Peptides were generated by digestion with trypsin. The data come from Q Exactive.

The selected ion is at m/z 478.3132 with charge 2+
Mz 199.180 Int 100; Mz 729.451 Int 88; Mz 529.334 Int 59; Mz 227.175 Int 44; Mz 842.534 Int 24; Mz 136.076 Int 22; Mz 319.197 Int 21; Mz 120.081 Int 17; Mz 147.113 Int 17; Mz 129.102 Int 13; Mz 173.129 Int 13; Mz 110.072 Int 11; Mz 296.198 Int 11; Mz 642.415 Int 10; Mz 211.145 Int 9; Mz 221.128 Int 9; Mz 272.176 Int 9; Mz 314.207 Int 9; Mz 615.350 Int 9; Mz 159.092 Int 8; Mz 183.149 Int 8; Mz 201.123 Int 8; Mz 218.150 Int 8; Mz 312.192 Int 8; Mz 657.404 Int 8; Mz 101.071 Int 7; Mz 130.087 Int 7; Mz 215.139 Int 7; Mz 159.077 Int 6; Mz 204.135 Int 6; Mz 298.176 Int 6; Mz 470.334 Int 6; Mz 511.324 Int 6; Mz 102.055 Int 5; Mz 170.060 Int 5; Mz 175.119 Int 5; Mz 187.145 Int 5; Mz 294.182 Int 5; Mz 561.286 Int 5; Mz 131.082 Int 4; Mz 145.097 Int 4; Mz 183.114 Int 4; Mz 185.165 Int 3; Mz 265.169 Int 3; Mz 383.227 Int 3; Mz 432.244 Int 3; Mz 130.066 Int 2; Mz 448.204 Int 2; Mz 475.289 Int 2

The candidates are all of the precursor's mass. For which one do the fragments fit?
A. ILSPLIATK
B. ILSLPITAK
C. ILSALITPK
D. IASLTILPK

B
Matched ions (b and y): 7 for A, 10 for B, 6 for C and 3 for D.

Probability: 0.99
Marked peaks:
| m/z | ion |
|---|---|
| 147.113 | y1 |
| 218.150 | y2 |
| 319.197 | y3 |
| 529.334 | y5 |
| 265.169 | y5^2 |
| 642.415 | y6 |
| 729.451 | y7 |
| 842.534 | y8 |
| 227.175 | b2 |
| 314.207 | b3 |
| 129.102 | y1-18 |
| 130.087 | y1-17 |
| 201.123 | y2-17 |
| 511.324 | y5-18 |
| 296.198 | b3-18 |
| 199.180 | a2 |
| 183.149 | int LP-28 |
| 187.145 | int IT-28 |
| 211.145 | int LP |
| 215.139 | int IT |
| 294.182 | int PIT-18 |
| 298.176 | int SLP |
| 312.192 | int PIT |
| 383.227 | int PITA |